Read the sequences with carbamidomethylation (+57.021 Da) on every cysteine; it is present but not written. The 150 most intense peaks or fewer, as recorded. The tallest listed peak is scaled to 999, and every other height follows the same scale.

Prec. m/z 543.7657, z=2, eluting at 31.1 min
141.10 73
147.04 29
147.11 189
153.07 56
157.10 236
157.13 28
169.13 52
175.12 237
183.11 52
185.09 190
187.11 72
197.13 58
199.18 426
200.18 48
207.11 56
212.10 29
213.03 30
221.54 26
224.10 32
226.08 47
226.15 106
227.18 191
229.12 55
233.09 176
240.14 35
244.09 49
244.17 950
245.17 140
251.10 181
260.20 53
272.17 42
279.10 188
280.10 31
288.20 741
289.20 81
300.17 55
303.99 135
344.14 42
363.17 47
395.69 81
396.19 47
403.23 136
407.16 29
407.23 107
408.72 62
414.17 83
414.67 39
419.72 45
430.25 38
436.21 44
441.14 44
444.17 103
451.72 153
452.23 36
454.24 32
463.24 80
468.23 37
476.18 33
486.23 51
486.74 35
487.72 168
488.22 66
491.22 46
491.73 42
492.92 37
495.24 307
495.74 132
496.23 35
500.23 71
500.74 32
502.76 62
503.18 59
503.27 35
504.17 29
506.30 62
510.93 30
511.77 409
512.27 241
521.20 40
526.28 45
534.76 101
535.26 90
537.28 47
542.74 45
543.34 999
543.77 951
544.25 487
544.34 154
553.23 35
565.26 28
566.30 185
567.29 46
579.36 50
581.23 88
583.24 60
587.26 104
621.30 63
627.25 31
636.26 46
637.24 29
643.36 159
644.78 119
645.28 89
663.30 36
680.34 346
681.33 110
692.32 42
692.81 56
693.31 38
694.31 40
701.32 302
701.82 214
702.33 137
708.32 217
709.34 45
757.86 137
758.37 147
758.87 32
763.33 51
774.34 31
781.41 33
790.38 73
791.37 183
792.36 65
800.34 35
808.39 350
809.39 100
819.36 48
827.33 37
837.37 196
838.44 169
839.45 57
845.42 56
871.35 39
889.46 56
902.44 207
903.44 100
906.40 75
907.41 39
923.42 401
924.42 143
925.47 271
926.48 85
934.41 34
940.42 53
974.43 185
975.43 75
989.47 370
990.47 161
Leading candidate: PSGSDHVM[Oxidation]LK - firm
Modifications: oxidation on M8 | Theoretical neutral mass: 1085.5175 Da | Error: -0.6 ppm | Matched intensity: 30% | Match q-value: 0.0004 | Protein's organism: Bos taurus | Order taken from the database: S4-D5
Explained peaks: 147.11 y1, 260.20 y2, 407.23 y3, 506.30 y4, 643.36 y5, 845.42 y7, 902.44 y8, 451.72 y8++, 989.47 y9, 495.24 y9++, 185.09 b2, 444.17 b5, 581.23 b6, 414.17 b8++, 940.42 b9, 579.36 y5-CH4SO, 838.44 y8-CH4SO, 419.72 y8-CH4SO++, 925.47 y9-CH4SO, 463.24 y9-CH4SO++, 486.23 y9-H2O++, 224.10 b3-H2O, 157.10 a2, 511.77 precursor-CH4SO++, 534.76 precursor-H2O++, 543.77 precursor++, 414.67 b8++ M+1, 452.23 y8++ M+1, 486.74 y9-H2O++ M+1, 495.74 y9++ M+1, 512.27 precursor-CH4SO++ M+1, 535.26 precursor-H2O++ M+1, 839.45 y8-CH4SO M+1, 926.48 y9-CH4SO M+1, 990.47 y9 M+1

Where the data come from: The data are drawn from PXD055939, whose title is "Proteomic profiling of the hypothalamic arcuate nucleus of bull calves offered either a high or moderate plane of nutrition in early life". Organism(s): Bos taurus. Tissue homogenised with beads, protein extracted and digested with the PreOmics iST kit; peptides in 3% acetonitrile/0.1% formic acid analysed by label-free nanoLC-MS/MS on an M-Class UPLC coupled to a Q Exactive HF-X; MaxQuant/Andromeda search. The enzyme used for digestion was trypsin. Method used for fragmentation: HCD.